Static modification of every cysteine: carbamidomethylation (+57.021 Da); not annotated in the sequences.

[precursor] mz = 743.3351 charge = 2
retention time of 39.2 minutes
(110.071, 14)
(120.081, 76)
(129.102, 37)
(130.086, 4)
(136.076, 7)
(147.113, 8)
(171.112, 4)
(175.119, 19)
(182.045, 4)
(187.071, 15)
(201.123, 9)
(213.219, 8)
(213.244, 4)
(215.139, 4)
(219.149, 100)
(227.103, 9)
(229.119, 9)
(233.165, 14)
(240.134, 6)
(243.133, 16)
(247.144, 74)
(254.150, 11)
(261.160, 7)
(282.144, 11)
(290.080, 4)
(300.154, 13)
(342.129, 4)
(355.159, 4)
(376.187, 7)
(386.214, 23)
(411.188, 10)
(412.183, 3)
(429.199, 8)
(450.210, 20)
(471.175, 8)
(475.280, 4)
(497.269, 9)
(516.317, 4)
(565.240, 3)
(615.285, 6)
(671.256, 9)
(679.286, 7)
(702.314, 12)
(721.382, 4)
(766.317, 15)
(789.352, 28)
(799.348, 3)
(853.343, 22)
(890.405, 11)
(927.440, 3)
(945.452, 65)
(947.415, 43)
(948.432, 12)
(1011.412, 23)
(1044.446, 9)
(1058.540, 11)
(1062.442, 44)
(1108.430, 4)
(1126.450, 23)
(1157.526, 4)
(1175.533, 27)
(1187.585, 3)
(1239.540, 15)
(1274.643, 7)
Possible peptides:
* VFLDGTSSNDGAM[+15.9949]R 99%
Modified residues: oxidation on M13
Precursor mass error: -0.6 ppm
Protein: SAM-dependent MTase RsmB/NOP-type domain-containing protein (DPMN_169396, A0A9D4IC68)
Location: 257-270
Protein's organism: Dreissena polymorpha
Neutral mass: 1484.656 Da
Stretches of unproven order: V1-F2, G5-T6, G11-M13
Peak assignments:
(110.071, 14) [?]
(120.081, 76) [Imm-F]
(129.102, 37) [?]
(130.086, 4) [?]
(136.076, 7) [?]
(147.113, 8) [?]
(171.112, 4) [?]
(175.119, 19) [y(1)]
(182.045, 4) [?]
(187.071, 15) [?]
(201.123, 9) [?]
(213.219, 8) [?]
(213.244, 4) [?]
(215.139, 4) [?]
(219.149, 100) [a(2)]
(227.103, 9) [?]
(229.119, 9) [?]
(233.165, 14) [?]
(240.134, 6) [?]
(243.133, 16) [?]
(247.144, 74) [b(2)]
(254.150, 11) [?]
(261.160, 7) [?]
(282.144, 11) [?]
(290.080, 4) [?]
(300.154, 13) [?]
(342.129, 4) [?]
(355.159, 4) [?]
(376.187, 7) [int(FLD)]
(386.214, 23) [y(4)-CH4SO]
(411.188, 10) [?]
(412.183, 3) [?]
(429.199, 8) [?]
(450.210, 20) [y(4)]
(471.175, 8) [?]
(475.280, 4) [?]
(497.269, 9) [?]
(516.317, 4) [?]
(565.240, 3) [y(5)]
(615.285, 6) [y(6)-CH4SO]
(671.256, 9) [?]
(679.286, 7) [y(6)]
(702.314, 12) [y(7)-CH4SO]
(721.382, 4) [?]
(766.317, 15) [y(7)]
(789.352, 28) [y(8)-CH4SO]
(799.348, 3) [?]
(853.343, 22) [y(8)]
(890.405, 11) [?]
(927.440, 3) [?]
(945.452, 65) [?]
(947.415, 43) [y(10)-CH4SO]
(948.432, 12) [?]
(1011.412, 23) [y(10)]
(1044.446, 9) [?]
(1058.540, 11) [?]
(1062.442, 44) [y(11)-CH4SO]
(1108.430, 4) [y(11)-H2O]
(1126.450, 23) [y(11)]
(1157.526, 4) [?]
(1175.533, 27) [y(12)-CH4SO]
(1187.585, 3) [?]
(1239.540, 15) [y(12)]
(1274.643, 7) [?]
Another precursor seems to contribute: EGLELPEDEAEKK/2 at m/z 743.87, with 147.11 y(1), 187.07 b(2), 300.15 b(3), 429.20 b(4), 945.45 y(8), 1058.54 y(9), 1187.59 y(10)

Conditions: Derived from Dreissena polymorpha. The digesting enzyme was trypsin. Source instrument: Q Exactive HF.